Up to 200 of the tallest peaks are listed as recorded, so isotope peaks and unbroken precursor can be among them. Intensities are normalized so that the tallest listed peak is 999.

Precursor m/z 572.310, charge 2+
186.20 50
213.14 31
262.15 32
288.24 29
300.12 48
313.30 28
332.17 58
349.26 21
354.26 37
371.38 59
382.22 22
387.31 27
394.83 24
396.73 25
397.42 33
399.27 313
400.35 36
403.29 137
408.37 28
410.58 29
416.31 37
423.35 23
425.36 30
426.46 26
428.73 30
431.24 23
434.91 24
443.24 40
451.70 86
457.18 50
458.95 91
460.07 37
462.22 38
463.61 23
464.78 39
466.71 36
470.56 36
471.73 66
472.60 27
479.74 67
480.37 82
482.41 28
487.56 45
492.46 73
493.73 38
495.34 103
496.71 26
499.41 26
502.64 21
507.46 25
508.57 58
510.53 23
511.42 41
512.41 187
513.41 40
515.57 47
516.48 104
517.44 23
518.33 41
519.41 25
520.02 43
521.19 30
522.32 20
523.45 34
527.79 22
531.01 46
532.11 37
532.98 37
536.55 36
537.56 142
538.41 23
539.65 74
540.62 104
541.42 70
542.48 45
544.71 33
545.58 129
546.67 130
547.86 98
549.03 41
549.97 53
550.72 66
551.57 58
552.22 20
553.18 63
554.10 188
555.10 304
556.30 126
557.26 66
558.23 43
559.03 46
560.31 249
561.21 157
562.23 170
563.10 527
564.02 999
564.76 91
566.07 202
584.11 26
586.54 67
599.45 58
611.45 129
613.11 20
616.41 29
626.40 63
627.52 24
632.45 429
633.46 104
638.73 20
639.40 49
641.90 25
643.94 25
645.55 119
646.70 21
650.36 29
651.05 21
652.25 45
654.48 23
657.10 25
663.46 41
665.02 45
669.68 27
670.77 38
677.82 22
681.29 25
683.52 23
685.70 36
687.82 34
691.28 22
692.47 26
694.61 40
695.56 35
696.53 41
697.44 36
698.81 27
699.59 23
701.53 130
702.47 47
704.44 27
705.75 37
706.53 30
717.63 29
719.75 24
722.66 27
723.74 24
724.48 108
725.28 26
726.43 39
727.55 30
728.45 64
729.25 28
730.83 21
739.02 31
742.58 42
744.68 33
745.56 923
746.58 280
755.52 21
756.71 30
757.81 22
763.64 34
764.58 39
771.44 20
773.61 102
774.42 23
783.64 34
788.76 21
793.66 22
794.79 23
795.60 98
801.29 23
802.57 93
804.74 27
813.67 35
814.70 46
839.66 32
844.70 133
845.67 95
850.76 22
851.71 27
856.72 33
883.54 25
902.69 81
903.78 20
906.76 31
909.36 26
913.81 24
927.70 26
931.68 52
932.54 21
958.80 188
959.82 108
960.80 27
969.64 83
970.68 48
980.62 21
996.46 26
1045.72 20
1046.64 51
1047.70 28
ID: NANVISEQLR
Certainty: 99%
Formula: C47H82N16O17
Matched intensity: 28%
Neutral mass: 1142.605 Da
Order not shown by the fragments: N1-A2
Assigned peaks:
* 186.20 = b2
* 288.24 = y2
* 399.27 = b4
* 400.35 = b4 isotope
* 416.31 = y3
* 495.34 = b5-NH3
* 512.41 = b5
* 513.41 = b5 isotope
* 545.58 = y4
* 563.10 = precursor-H2O++
* 599.45 = b6
* 632.45 = y5
* 633.46 = y5 isotope
* 745.56 = y6
* 746.58 = y6 isotope
* 844.70 = y7
* 958.80 = y8
* 959.82 = y8 isotope
* 969.64 = b9
* 970.68 = b9 isotope

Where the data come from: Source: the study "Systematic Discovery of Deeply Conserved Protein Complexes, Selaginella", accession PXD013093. Species of origin: Selaginella moellendorffii. Recorded for this sample: run type: fraction series; material: green tissue; extract: native protein extract, size exclusion chromatography; fraction: SEC fraction 05. Proteins were subjected to digestion with trypsin. The instrument in this experiment was Orbitrap Fusion Lumos. Fragment m/z values are accurate only to about 0.5.